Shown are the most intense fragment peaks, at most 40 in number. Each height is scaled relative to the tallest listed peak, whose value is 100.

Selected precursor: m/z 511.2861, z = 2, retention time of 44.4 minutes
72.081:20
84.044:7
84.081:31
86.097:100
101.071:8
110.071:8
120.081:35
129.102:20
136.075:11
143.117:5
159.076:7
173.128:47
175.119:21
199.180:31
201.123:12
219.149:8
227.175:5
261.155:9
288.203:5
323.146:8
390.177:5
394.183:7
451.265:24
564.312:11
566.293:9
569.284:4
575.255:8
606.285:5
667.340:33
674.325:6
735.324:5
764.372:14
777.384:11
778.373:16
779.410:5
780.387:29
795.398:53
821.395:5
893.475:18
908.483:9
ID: KLTDELFR (probable)
Elemental formula: C46H76N12O14; Calculated monoisotopic mass: 1020.5604 Da; Precursor mass error: -2.7 ppm; Cleavages seen: 4 of 7; Residues whose order the peaks leave open: T3-D4, E5-F7
Identified fragments: 175.12 is y1+; 564.31 is y4+; 780.39 is y6+; 893.48 is y7+; 569.28 is b5-H2O+; 84.04 is Imm-E-H2O; 84.08 is Imm-K-NH3; 86.10 is Imm-L/I; 120.08 is Imm-F
Probable co-eluting peptide: LLQTDYLR/2 at m/z 511.29, with 227.18 is b2+; 288.20 is y2+; 451.27 is y3+; 566.29 is y4+; 667.34 is y5+; 795.40 is y6+; 908.48 is y7+

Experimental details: Organism of origin: Schistosoma mansoni. Experimental condition: material: esophageal fragment of adult worm; time: adult, 45 days after mouse infection. Cleaved with trypsin. Instrument used: Q Exactive HF.